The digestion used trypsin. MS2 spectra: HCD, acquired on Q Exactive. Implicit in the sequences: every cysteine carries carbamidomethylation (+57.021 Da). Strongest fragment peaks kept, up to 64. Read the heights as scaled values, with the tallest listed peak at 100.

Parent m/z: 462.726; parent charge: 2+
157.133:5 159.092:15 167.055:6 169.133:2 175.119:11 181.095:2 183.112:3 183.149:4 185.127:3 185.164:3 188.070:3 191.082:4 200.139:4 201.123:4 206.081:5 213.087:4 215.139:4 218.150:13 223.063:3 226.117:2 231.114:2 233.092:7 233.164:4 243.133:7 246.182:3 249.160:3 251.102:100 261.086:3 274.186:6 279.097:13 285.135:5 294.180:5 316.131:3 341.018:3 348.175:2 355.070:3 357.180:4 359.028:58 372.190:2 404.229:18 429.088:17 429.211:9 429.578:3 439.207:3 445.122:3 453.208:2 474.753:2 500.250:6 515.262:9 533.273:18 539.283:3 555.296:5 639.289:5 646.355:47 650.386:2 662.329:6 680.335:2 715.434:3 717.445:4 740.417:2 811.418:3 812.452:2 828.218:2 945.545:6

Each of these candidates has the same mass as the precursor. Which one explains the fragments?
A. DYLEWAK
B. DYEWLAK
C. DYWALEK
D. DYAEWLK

The answer is A. A count of matched b and y ions gives 5 for A, 3 for B, 2 for C and 2 for D.

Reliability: very likely
Peak assignments:
218.150 → y2
404.229 → y3
533.273 → y4
646.355 → y5
279.097 → b2
200.139 → y2-H2O
201.123 → y2-NH3
515.262 → y4-H2O
261.086 → b2-H2O
251.102 → a2
215.139 → LE-CO internal
243.133 → LE internal
316.131 → EW internal
429.211 → LEW internal
500.250 → LEWA internal
159.092 → imm(W)